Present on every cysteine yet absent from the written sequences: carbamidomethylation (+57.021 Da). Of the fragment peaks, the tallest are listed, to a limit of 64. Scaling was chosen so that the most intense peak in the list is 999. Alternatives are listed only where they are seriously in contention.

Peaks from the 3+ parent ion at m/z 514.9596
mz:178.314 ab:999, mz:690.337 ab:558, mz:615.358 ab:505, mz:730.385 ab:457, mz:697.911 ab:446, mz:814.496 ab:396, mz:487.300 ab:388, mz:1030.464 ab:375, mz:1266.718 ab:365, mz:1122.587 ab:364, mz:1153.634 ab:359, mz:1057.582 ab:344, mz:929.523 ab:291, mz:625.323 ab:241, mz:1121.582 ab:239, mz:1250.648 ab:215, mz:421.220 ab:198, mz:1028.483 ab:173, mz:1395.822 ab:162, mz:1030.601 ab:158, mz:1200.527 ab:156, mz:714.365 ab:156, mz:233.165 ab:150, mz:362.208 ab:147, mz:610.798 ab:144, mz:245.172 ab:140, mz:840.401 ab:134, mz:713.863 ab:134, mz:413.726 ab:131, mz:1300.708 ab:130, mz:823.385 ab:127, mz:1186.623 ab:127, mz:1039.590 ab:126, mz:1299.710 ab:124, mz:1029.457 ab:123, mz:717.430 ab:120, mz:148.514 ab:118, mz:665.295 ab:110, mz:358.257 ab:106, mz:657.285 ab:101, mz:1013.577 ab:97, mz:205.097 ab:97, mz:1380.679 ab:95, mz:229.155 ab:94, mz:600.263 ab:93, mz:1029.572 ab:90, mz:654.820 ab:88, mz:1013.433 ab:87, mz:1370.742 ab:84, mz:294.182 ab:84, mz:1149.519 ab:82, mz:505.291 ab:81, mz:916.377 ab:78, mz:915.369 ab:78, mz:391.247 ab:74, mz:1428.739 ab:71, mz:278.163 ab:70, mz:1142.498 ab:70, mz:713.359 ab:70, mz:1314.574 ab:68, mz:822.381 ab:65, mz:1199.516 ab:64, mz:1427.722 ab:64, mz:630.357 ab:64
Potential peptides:
* RALEQDLPVNIKF (prob. 0.99)
Elemental formula: C70H115N19O20
Theoretical neutral mass: 1541.8566 Da
Precursor mass error: +0.3 ppm
Intensity explained: 43%
Bond coverage: 11 of 12
Protein's organism: Homo sapiens
Residues the ladder does not order: P8-V9
Assignments: 294.182: y2+, 717.430: y6+, 278.163: z2+, 391.247: z3+, 505.291: z4+, 814.496: z7+, 929.523: z8+, 1057.582: z9+, 1186.623: z10+, 1299.710: z11+, 1370.742: z12+, 713.359: b6+, 413.726: b7++, 245.172: c2+, 358.257: c3+, 487.300: c4+, 615.358: c5+, 730.385: c6+, 1039.590: c9+, 1153.634: c10+, 1266.718: c11+, 697.911: c12++, 1300.708: z11+H+

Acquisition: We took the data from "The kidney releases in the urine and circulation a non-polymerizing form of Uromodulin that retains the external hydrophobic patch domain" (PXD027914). Origin (species): Homo sapiens. Immunoprecipitation with anti-THP+EHP antibody; urea denaturation, TCEP reduction, chloroacetamide alkylation, PNGase F deglycosylation, trypsin/LysC or chymotrypsin digestion, C18 cleanup; Orbitrap Fusion Lumos (CID or EThcD) or Exploris 480 with FAIMS. Sample details: method: Orbitrap Fusion Lumos, chymotrypsin digest, EThcD. The sample was digested using chymotrypsin. The spectra were recorded with EThcD fragmentation.